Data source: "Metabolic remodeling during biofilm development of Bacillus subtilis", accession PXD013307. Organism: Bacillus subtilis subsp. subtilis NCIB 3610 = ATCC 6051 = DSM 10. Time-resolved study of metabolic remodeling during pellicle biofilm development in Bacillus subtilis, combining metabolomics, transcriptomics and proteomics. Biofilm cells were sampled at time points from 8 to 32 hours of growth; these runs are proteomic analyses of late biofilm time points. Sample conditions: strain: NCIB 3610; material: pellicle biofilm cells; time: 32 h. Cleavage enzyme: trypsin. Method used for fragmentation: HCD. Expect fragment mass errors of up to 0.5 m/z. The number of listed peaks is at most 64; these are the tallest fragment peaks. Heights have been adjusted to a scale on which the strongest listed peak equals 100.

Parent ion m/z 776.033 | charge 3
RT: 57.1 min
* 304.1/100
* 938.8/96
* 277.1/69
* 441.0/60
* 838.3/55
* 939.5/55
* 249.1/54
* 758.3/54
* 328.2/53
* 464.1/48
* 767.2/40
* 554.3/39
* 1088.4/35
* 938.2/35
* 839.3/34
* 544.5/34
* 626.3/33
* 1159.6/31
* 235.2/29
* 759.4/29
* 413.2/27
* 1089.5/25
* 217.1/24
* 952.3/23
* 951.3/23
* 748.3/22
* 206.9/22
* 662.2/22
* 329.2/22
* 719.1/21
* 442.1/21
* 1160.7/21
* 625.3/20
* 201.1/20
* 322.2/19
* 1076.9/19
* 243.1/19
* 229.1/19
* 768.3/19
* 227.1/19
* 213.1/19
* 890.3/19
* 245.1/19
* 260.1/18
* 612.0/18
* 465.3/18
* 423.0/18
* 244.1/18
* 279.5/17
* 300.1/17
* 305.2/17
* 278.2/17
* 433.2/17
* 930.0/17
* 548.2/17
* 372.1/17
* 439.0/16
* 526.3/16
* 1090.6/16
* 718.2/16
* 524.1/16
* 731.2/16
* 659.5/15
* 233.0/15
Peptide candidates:
  SSFEPDDLIYAHIAGMDAFAR: almost certain, 99%
Modifications: none
Calculated monoisotopic mass: 2325.0736 Da
Intensity explained: 30%
Bond coverage: 9 of 20
Protein match: Xylose isomerase (xylA, P0CI80)
Protein's organism: Bacillus subtilis
Observed mass: 2325.077 Da
Ion assignments:
464.1 → y4
767.2 → y7
838.3 → y8
951.3 → y9
1088.4 → y10
544.5 → y10(2+)
1159.6 → y11
662.2 → y12(2+)
890.3 → y16(2+)
938.8 → y17(2+)
548.2 → b5
718.2 → y13(2+) or y19(3+)
1076.9 → y19(2+) or b20(2+)
768.3 → y7 iso1
839.3 → y8 iso1
1089.5 → y10 iso1
1160.7 → y11 iso1